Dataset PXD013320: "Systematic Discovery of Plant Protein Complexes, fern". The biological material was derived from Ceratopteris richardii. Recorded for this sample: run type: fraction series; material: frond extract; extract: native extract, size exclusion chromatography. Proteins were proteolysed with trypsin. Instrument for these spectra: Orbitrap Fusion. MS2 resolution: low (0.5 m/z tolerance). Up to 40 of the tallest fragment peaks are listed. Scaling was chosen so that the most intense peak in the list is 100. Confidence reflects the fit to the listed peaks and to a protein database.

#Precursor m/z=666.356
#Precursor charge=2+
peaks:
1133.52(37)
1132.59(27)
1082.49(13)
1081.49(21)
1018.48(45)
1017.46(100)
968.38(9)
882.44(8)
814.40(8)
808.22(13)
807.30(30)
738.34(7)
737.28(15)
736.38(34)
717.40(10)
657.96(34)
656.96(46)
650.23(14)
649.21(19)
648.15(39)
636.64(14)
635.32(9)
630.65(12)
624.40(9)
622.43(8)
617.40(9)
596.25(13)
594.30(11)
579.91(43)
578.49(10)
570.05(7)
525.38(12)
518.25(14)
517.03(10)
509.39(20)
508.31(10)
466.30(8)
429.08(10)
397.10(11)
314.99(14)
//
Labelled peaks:
- 466.30: y3 +QYR
- 594.30: y4 +Q
- 736.38: y6 +AA
- 807.30: y7 +A
- 1017.46: y9 +PL
- 509.39: y9²⁺
- 1132.59: y10 +D
- 314.99: b3 +AKD
- 525.38: b5 +PL
- 596.25: b6 +A
- 508.31: b5-NH3
- 656.96: parent-H2O²⁺
- 737.28: y6+i
- 808.22: y7+i
- 1018.48: y9+i
Best hit: AKDPLAAAQQYR (0.99)
Modifications: none
Explained intensity: 51%
Source protein: Uridine 5'-monophosphate synthase (KP509_27G060200, A0A8T2RIA9)
Neutral mass: 1330.697 Da
Residues whose order the peaks leave open: A1-K2, P4-L5, Q10-R12